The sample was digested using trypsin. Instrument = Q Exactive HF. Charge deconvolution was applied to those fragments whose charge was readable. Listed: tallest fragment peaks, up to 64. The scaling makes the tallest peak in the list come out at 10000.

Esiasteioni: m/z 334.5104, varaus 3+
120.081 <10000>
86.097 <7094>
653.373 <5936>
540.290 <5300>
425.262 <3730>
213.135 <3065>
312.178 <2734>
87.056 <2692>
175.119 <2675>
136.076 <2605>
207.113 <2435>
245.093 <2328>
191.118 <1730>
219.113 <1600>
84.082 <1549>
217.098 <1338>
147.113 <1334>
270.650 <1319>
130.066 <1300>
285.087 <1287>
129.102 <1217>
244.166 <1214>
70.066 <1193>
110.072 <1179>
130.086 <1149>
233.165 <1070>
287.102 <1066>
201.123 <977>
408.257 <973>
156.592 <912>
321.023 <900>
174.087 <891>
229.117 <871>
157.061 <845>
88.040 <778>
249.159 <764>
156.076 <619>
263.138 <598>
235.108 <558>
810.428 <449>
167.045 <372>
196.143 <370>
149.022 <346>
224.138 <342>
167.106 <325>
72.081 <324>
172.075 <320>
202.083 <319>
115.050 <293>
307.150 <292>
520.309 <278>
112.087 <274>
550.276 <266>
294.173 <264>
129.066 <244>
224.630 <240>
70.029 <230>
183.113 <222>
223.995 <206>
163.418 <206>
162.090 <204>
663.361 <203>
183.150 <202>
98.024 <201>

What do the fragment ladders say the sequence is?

The precursor is at m/z 334.5104, its charge is 3+, and its neutral mass is 1000.509 Da.

Reading the y ions from the C-terminus, with water plus a proton (19.018) as the start:
y1 175.119: +156.101 = R
y2 312.178: +137.059 = H
y3 425.262: +113.084 = L/I
y4 540.290: +115.028 = D
y5 653.373: +113.083 = L/I
How far from the last y ion to MH+? 348.14 = residues not identified by this step

From these steps alone: <348.14>LDLHR. Leu and Ile weigh the same, so both are written L.

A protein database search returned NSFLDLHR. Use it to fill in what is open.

348.14 = NSF (calculated 348.143)
The peptide's calculated mass is 1000.509 Da.

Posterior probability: 99%
Marked peaks:
175.119 → y1
312.178 → y2
156.592 → y2++
425.262 → y3
213.135 → y3++
540.290 → y4
270.650 → y4++
653.373 → y5
202.083 → b2
87.056 → a1
174.087 → a2
201.123 → internal-LD-CO
207.113 → internal-SF-CO
217.098 → internal-SF-H2O
229.117 → internal-LD
235.108 → internal-SF
86.097 → immonium L/I
88.040 → immonium D
110.072 → immonium H
112.087 → immonium R-NH3
120.081 → immonium F